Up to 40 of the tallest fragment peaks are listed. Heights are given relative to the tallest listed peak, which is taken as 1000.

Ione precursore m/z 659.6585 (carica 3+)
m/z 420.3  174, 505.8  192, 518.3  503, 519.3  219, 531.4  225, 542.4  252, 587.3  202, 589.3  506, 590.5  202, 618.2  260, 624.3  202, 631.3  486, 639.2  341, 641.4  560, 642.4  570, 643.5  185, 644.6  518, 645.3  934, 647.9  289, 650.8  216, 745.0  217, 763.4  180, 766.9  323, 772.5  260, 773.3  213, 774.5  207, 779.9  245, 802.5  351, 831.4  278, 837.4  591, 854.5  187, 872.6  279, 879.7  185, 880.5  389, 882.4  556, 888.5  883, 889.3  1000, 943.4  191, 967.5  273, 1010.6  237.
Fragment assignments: 589.3 [y5]; 802.5 [y7 +NV]; 772.5 [y13²⁺]; 837.4 [y14²⁺ +E]; 880.5 [y15²⁺ +S]; 645.3 [b10²⁺]; 587.3 [y10²⁺ or y15³⁺]; 590.5 [y5 isotope]
Rank 1: [Carbamidomethyl]-C[Carbamidomethyl]SELEEELKNVTNNLK
Reliability: 75%
Runners-up: C[Carbamidomethyl]SE[Carbamidomethyl]LEEELKNVTNNLK (5%); other (20%)
These differ only in where the modification sits.

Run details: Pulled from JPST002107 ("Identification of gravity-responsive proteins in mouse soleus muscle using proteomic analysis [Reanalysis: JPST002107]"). Sample organism: Mus musculus. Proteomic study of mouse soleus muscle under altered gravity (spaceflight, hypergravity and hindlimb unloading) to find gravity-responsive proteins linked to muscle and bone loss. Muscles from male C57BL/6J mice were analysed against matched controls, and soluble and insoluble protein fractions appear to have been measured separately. Sample conditions: strain: C57BL/6J; material: soleus muscle; treatment: spaceflight. The proteins had been digested by trypsin. Measured on LTQ Orbitrap Elite. Expect fragment mass errors of up to 0.5 m/z.